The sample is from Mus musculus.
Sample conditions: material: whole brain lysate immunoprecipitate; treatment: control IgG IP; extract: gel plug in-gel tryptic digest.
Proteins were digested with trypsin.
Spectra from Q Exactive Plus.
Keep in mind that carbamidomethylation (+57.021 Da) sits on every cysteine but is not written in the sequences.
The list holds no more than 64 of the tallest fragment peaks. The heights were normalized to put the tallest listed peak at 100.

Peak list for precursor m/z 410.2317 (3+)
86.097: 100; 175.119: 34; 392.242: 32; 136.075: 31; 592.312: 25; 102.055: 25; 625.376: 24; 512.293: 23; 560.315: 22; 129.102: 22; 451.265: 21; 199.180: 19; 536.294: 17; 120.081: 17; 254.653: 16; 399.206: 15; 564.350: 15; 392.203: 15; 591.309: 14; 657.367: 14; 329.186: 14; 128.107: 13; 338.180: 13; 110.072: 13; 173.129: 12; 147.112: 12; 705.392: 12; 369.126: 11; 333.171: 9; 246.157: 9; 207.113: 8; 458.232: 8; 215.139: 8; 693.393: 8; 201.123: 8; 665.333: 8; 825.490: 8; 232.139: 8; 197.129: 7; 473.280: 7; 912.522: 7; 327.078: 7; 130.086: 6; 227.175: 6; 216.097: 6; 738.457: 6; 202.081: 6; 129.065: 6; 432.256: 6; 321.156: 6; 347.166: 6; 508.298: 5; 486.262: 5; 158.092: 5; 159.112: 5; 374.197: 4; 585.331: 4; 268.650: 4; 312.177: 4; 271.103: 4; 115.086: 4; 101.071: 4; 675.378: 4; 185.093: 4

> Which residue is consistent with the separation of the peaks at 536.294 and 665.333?
Subtraction gives 129.039, which matches the residue mass of glutamate (E) (129.043).

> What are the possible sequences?
IREHELLYR (prob. 0.99)

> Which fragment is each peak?
L/I immonium = 86.097, y1 = 175.119, Y immonium = 136.075, E immonium = 102.055, y3 = 451.265, b4 = 536.294, y4 = 564.350, y2 = 338.180, H immonium = 110.072, b5^2 = 333.171, y5 = 693.393, b5 = 665.333, y2-17 = 321.156, a4 = 508.298, y1-17 = 158.092, b4^2 = 268.650, y5-18 = 675.378

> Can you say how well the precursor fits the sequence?
The error is +0.7 ppm, given a calculated m/z of 410.2314.